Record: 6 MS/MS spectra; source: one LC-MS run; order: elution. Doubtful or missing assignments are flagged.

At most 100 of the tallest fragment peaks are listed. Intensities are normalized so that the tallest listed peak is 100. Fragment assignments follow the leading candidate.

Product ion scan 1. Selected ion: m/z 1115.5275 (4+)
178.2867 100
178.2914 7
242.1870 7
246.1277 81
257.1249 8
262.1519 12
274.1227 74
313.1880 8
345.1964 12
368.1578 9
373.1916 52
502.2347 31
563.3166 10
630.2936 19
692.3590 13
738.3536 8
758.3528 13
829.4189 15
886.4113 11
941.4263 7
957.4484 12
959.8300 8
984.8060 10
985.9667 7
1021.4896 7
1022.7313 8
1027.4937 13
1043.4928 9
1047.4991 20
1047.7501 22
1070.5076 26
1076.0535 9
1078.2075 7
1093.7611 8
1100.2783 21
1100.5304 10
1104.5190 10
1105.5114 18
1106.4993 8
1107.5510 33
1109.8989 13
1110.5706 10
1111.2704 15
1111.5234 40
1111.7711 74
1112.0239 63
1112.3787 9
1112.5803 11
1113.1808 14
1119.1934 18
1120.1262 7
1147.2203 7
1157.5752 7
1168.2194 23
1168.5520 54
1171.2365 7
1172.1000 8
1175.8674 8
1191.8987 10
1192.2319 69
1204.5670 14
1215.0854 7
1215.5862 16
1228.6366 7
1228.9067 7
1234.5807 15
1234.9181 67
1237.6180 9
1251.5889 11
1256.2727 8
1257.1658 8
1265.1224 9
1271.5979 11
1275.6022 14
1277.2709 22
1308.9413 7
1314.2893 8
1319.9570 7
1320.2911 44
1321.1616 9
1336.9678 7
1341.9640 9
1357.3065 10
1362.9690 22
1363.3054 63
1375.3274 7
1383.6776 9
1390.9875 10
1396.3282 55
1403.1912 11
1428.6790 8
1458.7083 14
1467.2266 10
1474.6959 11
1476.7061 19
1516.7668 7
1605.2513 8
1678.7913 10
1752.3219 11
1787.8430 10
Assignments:
y2 +SR 262.1519
y5 +STI 563.3166
y6 +E 692.3590
y7 +H 829.4189
y10 +VEM(ox) 1204.5670
y11 +A 1275.6022
y13 +AQ 1474.6959
y20²⁺ 1107.5510
y29³⁺ 1119.1934
y30³⁺ +F 1168.2194
y31³⁺ +A 1191.8987
y32³⁺ +Q 1234.5807
y33³⁺ +Q 1277.2709
y34³⁺ +Q 1319.9570
y35³⁺ +E 1362.9690
b2 +C(cam)I 274.1227
b3 +V 373.1916
b4 +E 502.2347
b5 +Q 630.2936
b6 +Q 758.3528
b7 +Q 886.4113
b8 +A 957.4484
b9 +F 1104.5190
b10 +F 1251.5889
a2 246.1277
a3 345.1964
precursor-NH3⁴⁺ 1111.2704
internal IAQ 313.1880
precursor-NH3⁴⁺ 13C 1111.5234
precursor-NH3⁴⁺ 13C2 1111.7711
precursor-NH3⁴⁺ 13C3 1112.0239
y30³⁺ 13C 1168.5520
y35³⁺ 13C 1363.3054
Ranked matches: {"C(cam)IVEQQQAFFEQGEEYMKPMVLADIAQAVEM(ox)HESTISR": "probable"}
Elemental formula: C192H300N50O64S4; Error: +3.8 ppm; Cleavages seen: 17 of 37; Organism: Escherichia coli

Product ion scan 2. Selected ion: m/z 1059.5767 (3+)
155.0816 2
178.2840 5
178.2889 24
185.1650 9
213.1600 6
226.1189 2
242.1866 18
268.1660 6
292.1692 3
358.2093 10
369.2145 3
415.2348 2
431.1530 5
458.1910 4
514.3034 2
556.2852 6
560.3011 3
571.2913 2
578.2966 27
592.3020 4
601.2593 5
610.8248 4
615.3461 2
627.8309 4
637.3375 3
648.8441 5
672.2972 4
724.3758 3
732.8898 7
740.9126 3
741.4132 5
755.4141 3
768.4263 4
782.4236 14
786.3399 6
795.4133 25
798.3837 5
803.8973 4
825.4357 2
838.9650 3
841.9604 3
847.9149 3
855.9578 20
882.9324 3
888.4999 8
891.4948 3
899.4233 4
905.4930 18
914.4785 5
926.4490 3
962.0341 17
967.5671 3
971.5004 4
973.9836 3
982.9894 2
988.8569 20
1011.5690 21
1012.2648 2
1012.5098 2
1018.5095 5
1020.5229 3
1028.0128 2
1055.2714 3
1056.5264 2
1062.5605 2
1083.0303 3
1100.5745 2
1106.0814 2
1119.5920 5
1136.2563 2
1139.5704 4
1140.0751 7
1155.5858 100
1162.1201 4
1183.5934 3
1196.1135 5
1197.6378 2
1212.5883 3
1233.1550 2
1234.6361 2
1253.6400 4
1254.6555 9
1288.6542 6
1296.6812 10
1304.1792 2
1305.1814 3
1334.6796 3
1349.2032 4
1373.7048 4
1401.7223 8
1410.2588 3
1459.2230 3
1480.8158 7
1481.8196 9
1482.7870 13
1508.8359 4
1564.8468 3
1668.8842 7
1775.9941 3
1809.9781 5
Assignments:
y3 +PNK 358.2093
y6 +SGL 615.3461
y9 +PMA 914.4785
y10 +G 971.5004
y12 +PS 1155.5858
y12²⁺ 578.2966
y13 +V 1254.6555
y13²⁺ 627.8309
y14 +F 1401.7223
y17 +PAV 1668.8842
y18²⁺ +L 891.4948
y23²⁺ 1162.1201
y24²⁺ +A 1197.6378
y25²⁺ +A 1233.1550
y27²⁺ +TM 1349.2032
y30²⁺ +PGL 1482.7870
y30³⁺ 988.8569
b2 +IV 213.1600
b10 967.5671
b15 1508.8359
b17²⁺ +PA 838.9650
b18 +V 1775.9941
b18²⁺ 888.4999
b19²⁺ +F 962.0341
b20²⁺ +V 1011.5690
b29²⁺ 1410.2588
a2 185.1650
internal PG 155.0816
internal PGL 268.1660
internal PGLT 369.2145
internal PAVF 415.2348
internal PAVFV 514.3034
internal PGLTMA 571.2913
Ranked matches: {"IVPGLTMAALSFGHLPAVFVPSGPMASGLPNK": "confident"}
Elemental formula: C147H234N36O38S2; Error: +4.9 ppm; Cleavages seen: 16 of 31; Organism: Escherichia coli

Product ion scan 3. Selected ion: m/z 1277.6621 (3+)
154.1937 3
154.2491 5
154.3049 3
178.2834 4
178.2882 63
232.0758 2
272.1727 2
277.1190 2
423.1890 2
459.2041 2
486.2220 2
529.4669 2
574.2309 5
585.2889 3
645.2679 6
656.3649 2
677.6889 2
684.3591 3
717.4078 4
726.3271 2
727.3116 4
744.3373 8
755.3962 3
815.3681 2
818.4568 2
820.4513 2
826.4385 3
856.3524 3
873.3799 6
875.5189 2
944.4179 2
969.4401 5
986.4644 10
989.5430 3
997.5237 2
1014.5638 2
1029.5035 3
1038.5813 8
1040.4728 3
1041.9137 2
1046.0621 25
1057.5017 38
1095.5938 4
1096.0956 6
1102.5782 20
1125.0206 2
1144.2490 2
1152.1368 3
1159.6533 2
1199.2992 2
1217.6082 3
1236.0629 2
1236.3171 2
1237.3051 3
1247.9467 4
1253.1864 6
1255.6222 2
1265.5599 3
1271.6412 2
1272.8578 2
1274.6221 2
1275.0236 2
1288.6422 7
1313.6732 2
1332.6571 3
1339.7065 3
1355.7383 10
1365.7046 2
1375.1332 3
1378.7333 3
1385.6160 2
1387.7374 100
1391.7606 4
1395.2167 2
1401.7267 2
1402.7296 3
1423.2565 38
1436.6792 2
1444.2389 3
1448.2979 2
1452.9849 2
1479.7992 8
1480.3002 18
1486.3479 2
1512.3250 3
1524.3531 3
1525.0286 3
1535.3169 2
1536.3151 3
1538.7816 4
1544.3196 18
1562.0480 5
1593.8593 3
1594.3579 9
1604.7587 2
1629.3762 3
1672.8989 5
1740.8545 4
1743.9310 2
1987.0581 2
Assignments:
y2 +PR 272.1727
y10 1102.5782
y11 +D 1217.6082
y12 +A 1288.6422
y13 +I 1401.7267
y14 +H 1538.7816
y15²⁺ +I 826.4385
y20²⁺ 1046.0621
y21²⁺ +V 1095.5938
y22²⁺ +L 1152.1368
y24²⁺ +TT 1253.1864
y27²⁺ +PGD 1387.7374
y28²⁺ +A 1423.2565
y29²⁺ +L 1479.7992
y30²⁺ +E 1544.3196
y31²⁺ +V 1593.8593
y32²⁺ +A 1629.3762
b2 +AC(cam) 232.0758
b4 +LN 459.2041
b5 +D 574.2309
b6 +A 645.2679
b7 +V 744.3373
b8 +E 873.3799
b9 +L 986.4644
b10 +A 1057.5017
b17 1740.8545
y10-CH4SO 1038.5813
y27-CH4SO²⁺ 1355.7383
y27-H2O²⁺ 1378.7333
y30-CH4SO²⁺ 1512.3250
y30-H2O²⁺ 1535.3169
b7-H2O 726.3271
b7-NH3 727.3116
b8-NH3 856.3524
b9-NH3 969.4401
b10-NH3 1040.4728
a10 1029.5035
internal PGDTTL 585.2889
y21²⁺ 13C 1096.0956
y29²⁺ 13C 1480.3002
y31²⁺ 13C 1594.3579
Ranked matches: {"AC(cam)LNDAVELAPGDTTLVPTGLAIHIADPSLAAMM(ox)LPR": "possible", "AC(cam)LNDAVELAPGDTTLVPTGLAIHIADPSLAAM(ox)MLPR": "possible"}
The fragments leave the site open.
Organism: Escherichia coli

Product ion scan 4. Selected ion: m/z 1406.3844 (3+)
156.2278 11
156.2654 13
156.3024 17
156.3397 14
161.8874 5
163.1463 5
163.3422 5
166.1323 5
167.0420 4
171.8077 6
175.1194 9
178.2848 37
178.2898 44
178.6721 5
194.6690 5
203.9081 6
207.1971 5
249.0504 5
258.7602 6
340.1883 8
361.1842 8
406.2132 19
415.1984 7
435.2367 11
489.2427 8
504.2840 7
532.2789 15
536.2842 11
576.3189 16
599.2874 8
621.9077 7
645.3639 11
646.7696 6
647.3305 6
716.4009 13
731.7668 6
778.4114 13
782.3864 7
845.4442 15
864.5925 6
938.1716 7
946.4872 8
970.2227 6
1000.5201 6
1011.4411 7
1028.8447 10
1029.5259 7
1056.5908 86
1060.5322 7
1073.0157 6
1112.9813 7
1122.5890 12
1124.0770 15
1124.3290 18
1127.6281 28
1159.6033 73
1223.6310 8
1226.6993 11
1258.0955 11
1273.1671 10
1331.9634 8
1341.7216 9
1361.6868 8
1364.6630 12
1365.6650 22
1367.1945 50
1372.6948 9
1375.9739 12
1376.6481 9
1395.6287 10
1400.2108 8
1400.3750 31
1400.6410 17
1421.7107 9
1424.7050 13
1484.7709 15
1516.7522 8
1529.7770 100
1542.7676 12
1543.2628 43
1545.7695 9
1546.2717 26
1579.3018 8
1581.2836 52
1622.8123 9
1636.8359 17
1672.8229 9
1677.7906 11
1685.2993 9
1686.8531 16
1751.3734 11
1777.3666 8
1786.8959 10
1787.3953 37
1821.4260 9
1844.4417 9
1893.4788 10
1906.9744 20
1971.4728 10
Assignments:
y3 +MQK 406.2132
y5 +GI 576.3189
y10 1056.5908
y11 +A 1127.6281
y12 +V 1226.6993
y13 +D 1341.7216
y16 +ESD 1672.8229
y26²⁺ 1367.1945
y27²⁺ +D 1424.7050
y29²⁺ +PL 1529.7770
y30²⁺ +V 1579.3018
y32²⁺ +TN 1686.8531
y33²⁺ +E 1751.3734
y34²⁺ +A 1786.8959
b5 532.2789
b6 +I 645.3639
b7 +A 716.4009
b8 +E 845.4442
b9 +T 946.4872
b10 +N 1060.5322
b11 +V 1159.6033
b14 +PLD 1484.7709
b21²⁺ 1122.5890
b23²⁺ +AM 1223.6310
b24²⁺ +V 1273.1671
b29²⁺ 1545.7695
b30²⁺ +A 1581.2836
b35²⁺ 1821.4260
b4-H2O 415.1984
b26-NH3²⁺ 1372.6948
a5 504.2840
precursor-H2O³⁺ 1400.3750
internal PNVHQA 647.3305
b29²⁺ 13C 1546.2717
y34²⁺ 13C 1787.3953
Ranked matches: {"FGVEVIAETNVPLDPNVHQAIAMVESDDVAPGNVLGIMQK": "probable"}
Elemental formula: C185H298N48O60S2; Error: +3.1 ppm; Cleavages seen: 18 of 39; Organism: Escherichia coli

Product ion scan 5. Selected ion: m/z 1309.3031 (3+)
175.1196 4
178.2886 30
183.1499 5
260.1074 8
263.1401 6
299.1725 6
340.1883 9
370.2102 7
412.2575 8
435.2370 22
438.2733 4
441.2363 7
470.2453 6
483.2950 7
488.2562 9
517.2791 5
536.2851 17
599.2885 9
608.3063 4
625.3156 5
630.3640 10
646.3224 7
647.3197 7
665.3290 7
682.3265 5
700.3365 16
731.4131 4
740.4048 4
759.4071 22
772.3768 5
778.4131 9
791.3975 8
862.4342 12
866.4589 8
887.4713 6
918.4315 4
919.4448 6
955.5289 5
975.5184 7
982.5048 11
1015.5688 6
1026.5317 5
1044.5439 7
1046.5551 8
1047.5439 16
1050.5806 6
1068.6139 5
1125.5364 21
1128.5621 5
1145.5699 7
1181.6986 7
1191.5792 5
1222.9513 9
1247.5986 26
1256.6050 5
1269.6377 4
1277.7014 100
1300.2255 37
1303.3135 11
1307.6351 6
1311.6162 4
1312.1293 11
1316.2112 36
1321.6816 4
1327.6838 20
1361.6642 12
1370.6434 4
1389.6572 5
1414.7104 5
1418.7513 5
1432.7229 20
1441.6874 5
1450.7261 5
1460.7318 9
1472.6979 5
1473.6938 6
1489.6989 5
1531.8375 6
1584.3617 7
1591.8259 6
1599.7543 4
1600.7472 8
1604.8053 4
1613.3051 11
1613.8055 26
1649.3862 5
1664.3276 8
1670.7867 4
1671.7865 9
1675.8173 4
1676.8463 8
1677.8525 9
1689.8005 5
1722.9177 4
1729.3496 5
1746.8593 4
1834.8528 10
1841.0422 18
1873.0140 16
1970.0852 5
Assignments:
y6 791.3975
y7 +A 862.4342
y8 +L 975.5184
y9 +A 1046.5551
y12 +DEA 1361.6642
y13 +V 1460.7318
y15 +SQ 1675.8173
y16 +A 1746.8593
y20²⁺ 1125.5364
y22²⁺ +PF 1247.5986
y23²⁺ +Q 1311.6162
y25²⁺ +M(ox)L 1441.6874
b10 1044.5439
b11 +M(ox) 1191.5792
b13 +LQ 1432.7229
b15 +PF 1676.8463
b10-H2O 1026.5317
b13-H2O 1414.7104
precursor-H2O³⁺ 1303.3135
y23²⁺ 13C 1312.1293
b15 13C 1677.8525
Ranked matches: {"VLC(cam)GITADTIM(ox)LQPFPQYDASQVDEAALADTEWLK": "probable"}
Elemental formula: C174H269N41O58S2; Error: +1.9 ppm; Cleavages seen: 13 of 34; Organism: Escherichia coli

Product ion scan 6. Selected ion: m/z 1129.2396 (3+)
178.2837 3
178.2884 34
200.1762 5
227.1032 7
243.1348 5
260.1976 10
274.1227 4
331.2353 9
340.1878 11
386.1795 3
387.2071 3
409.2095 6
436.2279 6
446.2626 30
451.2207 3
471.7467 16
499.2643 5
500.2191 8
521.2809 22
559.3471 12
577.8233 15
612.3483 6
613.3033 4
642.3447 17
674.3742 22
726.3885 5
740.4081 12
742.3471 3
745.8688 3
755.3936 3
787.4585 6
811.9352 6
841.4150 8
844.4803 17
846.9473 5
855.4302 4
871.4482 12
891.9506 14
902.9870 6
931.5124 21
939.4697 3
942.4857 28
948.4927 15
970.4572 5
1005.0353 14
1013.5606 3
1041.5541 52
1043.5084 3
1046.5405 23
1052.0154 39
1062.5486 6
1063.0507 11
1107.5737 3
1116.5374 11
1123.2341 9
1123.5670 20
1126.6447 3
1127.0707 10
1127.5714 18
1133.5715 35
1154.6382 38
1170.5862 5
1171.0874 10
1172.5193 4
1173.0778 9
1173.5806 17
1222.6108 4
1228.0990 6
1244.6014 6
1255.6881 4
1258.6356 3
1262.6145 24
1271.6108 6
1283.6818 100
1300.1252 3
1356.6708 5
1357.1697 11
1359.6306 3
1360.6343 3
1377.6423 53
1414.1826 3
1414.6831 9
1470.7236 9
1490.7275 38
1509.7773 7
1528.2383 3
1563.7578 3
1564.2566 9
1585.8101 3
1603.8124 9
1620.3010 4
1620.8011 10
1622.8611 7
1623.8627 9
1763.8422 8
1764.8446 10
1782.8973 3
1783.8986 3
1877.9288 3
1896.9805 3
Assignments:
y2 +LK 260.1976
y3 +A 331.2353
y4 +D 446.2626
y5 +I 559.3471
y6 +D 674.3742
y7 +L 787.4585
y8 +G 844.4803
y9 +S 931.5124
y10 +D 1046.5405
y11 +S 1133.5715
y12 +E 1262.6145
y13 +D 1377.6423
y14 +L 1490.7275
y14²⁺ 745.8688
y15 +I 1603.8124
y16 +C(cam) 1763.8422
y19²⁺ +PEL 1052.0154
y20²⁺ +E 1116.5374
y21²⁺ +L 1173.0778
y22²⁺ +V 1222.6108
b3 +RND 386.1795
b4 +I 499.2643
b5 +L 612.3483
b6 +Q 740.4081
b7 +M 871.4482
b7²⁺ 436.2279
b8 +A 942.4857
b8²⁺ 471.7467
b9 +V 1041.5541
b9²⁺ 521.2809
b10 +L 1154.6382
b10²⁺ 577.8233
b11 +E 1283.6818
b11²⁺ 642.3447
b13 +PE 1509.7773
b13²⁺ 755.3936
b14 +L 1622.8611
b14²⁺ 811.9352
b15 +C(cam) 1782.8973
b15²⁺ 891.9506
b16²⁺ +I 948.4927
b17²⁺ +L 1005.0353
b18²⁺ +D 1062.5486
b19²⁺ +E 1127.0707
b20²⁺ +S 1170.5862
b21²⁺ +D 1228.0990
b22²⁺ +S 1271.6108
b23²⁺ +G 1300.1252
b24²⁺ +L 1356.6708
b25²⁺ +D 1414.1826
b26²⁺ +I 1470.7236
b27²⁺ +D 1528.2383
b28²⁺ +A 1563.7578
b29²⁺ +L 1620.3010
y12-H2O 1244.6014
y13-H2O 1359.6306
y15-H2O 1585.8101
y19-NH3²⁺ 1043.5084
a9 1013.5606
a10 1126.6447
a11 1255.6881
precursor-H2O³⁺ 1123.2341
precursor-NH3³⁺ 1123.5670
internal EP 227.1032
internal LE 243.1348
internal LC(cam) 274.1227
internal LEP 340.1878
internal LC(cam)I 387.2071
internal PELC(cam) 500.2191
internal PELC(cam)I 613.3033
internal PELC(cam)IL 726.3885
b18²⁺ 13C 1063.0507
b19²⁺ 13C 1127.5714
b20²⁺ 13C 1171.0874
y21²⁺ 13C 1173.5806
b24²⁺ 13C 1357.1697
y13-H2O 13C 1360.6343
b28²⁺ 13C 1564.2566
b29²⁺ 13C 1620.8011
b14 13C 1623.8627
y16 13C 1764.8446
b15 13C 1783.8986
Ranked matches: {"RNDILQMAVLEPELC(cam)ILDESDSGLDIDALK": "confident"}
Elemental formula: C144H241N37O52S2; Error: +5.2 ppm; Cleavages seen: 26 of 29; Organism: Escherichia coli

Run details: Biological source: Escherichia coli. Whole-cell cross-linking of E. coli, RpoB pull-down, digestion, peptide size-exclusion chromatography fractionation; LC-MS/MS on Orbitrap Fusion Lumos. The sample: fraction: peptide SEC fraction 5. Digest: trypsin. The spectra come from Orbitrap Fusion Lumos, and fragmentation was by HCD.